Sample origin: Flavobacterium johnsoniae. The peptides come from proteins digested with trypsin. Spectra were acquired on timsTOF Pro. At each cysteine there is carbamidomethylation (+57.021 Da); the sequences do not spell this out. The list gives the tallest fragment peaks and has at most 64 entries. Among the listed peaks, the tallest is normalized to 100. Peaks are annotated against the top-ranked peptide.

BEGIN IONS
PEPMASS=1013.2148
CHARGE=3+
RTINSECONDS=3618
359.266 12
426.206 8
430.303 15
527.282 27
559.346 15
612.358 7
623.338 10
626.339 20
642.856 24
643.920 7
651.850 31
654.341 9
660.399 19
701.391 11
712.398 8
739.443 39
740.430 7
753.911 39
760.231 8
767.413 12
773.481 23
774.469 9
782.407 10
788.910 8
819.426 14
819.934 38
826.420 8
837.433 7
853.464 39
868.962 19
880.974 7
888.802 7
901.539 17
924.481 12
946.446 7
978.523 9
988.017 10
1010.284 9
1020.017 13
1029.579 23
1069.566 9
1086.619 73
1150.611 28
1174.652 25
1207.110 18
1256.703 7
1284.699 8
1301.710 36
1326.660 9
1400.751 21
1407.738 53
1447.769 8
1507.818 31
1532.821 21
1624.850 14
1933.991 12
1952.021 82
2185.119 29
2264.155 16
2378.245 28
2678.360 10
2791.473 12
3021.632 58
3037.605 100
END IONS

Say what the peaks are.
359.27 -> y3, 430.30 -> y4, 527.28 -> b5, 559.35 -> y5, 626.34 -> b6, 642.86 -> y12-NH3++, 660.40 -> y6, 739.44 -> b7, 773.48 -> y7, 853.46 -> b8, 901.54 -> y8, 988.02 -> y18++, 1029.58 -> y9, 1086.62 -> y10, 1284.70 -> y12-NH3, 1301.71 -> y12, 1400.75 -> y13, 1407.74 -> b13, 1933.99 -> b18-H2O, 1952.02 -> b18, 2185.12 -> y20, 2378.25 -> b22

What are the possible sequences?
  VALQDVINPLTNEVMVQSGQQITEAIVK [99%]

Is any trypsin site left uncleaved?
The peptide contains none.

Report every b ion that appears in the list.
b5, b6, b7, b8, b13, b18 and b22.

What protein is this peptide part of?
DNA-directed RNA polymerase subunit beta' (rpoC, A5FIJ4), residues 858 to 885.

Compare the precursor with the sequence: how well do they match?
Theoretical m/z = 1013.2128, thus error = +2.0 ppm.